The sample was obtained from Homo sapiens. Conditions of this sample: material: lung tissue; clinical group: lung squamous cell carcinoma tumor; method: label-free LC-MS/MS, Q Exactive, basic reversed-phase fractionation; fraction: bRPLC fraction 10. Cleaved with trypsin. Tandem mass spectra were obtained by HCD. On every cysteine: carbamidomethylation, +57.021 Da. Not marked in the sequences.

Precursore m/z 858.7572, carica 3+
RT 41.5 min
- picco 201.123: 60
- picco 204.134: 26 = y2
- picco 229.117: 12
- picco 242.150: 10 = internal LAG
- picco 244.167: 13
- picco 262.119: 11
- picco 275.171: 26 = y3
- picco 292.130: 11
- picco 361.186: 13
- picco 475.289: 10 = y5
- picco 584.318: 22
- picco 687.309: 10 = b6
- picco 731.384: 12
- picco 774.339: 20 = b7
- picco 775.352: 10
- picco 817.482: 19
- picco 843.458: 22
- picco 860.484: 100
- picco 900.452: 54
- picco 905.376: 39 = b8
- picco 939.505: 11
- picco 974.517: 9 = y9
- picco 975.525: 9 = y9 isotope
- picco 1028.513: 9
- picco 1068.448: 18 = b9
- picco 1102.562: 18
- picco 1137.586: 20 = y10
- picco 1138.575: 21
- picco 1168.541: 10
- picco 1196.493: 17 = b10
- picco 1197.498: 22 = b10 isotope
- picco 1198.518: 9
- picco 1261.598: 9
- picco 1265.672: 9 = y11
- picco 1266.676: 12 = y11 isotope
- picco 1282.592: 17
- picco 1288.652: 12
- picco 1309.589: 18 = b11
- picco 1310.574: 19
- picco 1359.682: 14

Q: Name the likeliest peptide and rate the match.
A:
1) (carb)-SRAEAESMYQIKYEELQSLAGK (prob. 0.99)